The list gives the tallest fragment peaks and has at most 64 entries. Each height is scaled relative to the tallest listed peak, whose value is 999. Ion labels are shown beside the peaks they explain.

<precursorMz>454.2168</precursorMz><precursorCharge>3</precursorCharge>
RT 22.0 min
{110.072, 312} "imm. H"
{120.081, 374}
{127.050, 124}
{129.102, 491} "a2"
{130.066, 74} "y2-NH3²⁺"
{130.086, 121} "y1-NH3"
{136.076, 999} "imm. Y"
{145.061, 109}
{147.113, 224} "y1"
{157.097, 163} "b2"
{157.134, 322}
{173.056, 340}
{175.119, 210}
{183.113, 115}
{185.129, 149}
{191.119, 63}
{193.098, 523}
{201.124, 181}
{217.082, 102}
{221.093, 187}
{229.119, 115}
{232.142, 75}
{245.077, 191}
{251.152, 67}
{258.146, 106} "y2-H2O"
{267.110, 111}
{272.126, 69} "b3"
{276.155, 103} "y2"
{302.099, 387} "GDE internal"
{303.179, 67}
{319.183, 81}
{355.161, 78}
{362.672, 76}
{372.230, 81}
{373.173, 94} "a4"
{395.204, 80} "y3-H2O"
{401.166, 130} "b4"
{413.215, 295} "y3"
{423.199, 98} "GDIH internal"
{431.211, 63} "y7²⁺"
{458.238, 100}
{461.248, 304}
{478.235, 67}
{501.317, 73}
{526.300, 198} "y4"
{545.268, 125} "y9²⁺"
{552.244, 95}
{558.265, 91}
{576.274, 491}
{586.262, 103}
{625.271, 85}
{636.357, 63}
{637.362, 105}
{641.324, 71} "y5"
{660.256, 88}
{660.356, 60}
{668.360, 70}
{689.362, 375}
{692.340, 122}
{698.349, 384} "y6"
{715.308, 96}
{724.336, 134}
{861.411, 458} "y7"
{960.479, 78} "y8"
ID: VGDEVYGDIHEK
How sure: very strong
Elemental formula: C59H89N15O22; Precursor error: -1.5 ppm; Share of listed intensity explained: 45%; Cleavages seen: 10 of 11; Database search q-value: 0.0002; Measured neutral mass: 1359.629 Da; Residues whose order the peaks leave open: V1-G2

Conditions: Digestion: trypsin. Fragmentation | HCD.